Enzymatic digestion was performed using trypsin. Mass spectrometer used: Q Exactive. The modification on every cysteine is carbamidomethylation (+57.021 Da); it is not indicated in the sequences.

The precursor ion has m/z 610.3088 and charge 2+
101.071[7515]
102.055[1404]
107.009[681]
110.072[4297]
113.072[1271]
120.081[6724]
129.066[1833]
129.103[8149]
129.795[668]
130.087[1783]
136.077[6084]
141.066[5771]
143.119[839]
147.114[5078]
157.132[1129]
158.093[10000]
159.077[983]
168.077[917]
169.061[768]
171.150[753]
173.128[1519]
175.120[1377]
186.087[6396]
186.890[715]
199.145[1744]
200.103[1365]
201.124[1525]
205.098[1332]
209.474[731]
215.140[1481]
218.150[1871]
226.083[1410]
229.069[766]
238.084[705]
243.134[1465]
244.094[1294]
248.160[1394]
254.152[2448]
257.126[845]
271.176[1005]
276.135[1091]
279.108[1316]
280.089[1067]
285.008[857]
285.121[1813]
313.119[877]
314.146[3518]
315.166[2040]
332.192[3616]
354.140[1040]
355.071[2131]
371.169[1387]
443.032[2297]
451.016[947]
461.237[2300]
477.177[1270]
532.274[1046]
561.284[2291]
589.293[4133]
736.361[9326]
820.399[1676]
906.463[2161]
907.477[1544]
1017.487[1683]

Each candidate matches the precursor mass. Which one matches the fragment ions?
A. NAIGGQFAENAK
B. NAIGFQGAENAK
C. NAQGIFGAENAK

NAQGIFGAENAK, labeled C.

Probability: 99%
Interpreted peaks: 147.114: y1, 218.150: y2, 332.192: y3, 461.237: y4, 532.274: y5, 589.293: y6, 736.361: y7, 906.463: y9, 186.087: b2, 314.146: b3, 371.169: b4, 129.103: y1-H2O, 130.087: y1-NH3, 201.124: y2-NH3, 315.166: y3-NH3, 168.077: b2-H2O, 169.061: b2-NH3, 354.140: b4-NH3, 158.093: a2, 129.066: internal GA, 200.103: internal AQ, 205.098: internal FG, 226.083: internal EN-H2O, 244.094: internal EN, 257.126: internal AQG, 276.135: internal FGA, 101.071: Q immonium, 102.055: E immonium, 120.081: F immonium